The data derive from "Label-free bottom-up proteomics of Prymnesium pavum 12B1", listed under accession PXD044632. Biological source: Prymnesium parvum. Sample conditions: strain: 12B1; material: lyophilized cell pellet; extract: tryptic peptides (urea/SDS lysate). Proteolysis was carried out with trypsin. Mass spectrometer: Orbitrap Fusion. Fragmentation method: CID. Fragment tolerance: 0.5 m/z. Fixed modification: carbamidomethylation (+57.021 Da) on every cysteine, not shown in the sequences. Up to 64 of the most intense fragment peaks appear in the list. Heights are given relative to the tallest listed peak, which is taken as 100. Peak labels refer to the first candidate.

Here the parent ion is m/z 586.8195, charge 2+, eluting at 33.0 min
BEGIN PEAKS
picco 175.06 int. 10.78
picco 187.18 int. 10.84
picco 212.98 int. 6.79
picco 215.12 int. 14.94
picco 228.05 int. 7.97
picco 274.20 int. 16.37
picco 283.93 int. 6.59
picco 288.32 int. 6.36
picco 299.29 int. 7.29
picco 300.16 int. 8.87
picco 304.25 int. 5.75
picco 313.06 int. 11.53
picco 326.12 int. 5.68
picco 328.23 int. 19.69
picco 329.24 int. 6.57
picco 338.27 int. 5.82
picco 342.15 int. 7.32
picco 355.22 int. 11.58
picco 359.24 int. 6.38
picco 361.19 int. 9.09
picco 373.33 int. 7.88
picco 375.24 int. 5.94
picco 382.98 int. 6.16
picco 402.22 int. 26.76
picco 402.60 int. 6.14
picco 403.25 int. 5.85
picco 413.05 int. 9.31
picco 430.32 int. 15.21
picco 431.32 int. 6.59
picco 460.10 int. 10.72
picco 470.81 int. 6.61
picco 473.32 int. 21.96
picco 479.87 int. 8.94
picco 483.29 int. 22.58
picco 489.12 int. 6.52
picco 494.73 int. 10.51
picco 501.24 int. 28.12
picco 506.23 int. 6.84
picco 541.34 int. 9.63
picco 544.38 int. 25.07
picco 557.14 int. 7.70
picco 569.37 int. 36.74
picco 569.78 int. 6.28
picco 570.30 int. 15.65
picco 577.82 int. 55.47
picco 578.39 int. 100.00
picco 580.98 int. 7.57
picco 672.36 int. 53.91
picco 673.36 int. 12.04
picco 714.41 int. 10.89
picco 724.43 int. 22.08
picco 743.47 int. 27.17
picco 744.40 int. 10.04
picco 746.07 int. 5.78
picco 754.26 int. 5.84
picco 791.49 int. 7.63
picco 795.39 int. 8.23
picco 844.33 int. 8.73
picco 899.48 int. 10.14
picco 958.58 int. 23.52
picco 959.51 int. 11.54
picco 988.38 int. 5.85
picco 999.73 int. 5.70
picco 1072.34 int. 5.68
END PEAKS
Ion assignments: 175.06 (y1+) | 187.18 (a2+) | 215.12 (b2+) | 274.20 (y2+) | 329.24 (b3+) | 402.22 (y3+) | 430.32 (b4+) | 473.32 (y4+) | 479.87 (y9++) | 483.29 (b5-H2O+) | 501.24 (b5+) | 544.38 (y5+) | 577.82 (prec-H2O++) | 672.36 (y6+) | 673.36 (y6+ isotope) | 743.47 (y7+) | 744.40 (y7+ isotope) | 844.33 (y8+) | 899.48 (b9+) | 958.58 (y9+) | 959.51 (y9+ isotope)
Proposed peptide: TLNTAQAAQVR, firm
Modified residues: none
Theoretical neutral mass: 1171.6309 Da
Mass error: -5.5 ppm
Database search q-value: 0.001
From protein: 60S ribosomal protein L37a (AB1Y20_016859, A0AB34ICC6)
Protein positions: 171-181
Species: Prymnesium parvum
Precursor neutral mass: 1171.624 Da
Specificity: one end was not made by the enzyme
Order taken from the database: T1-L2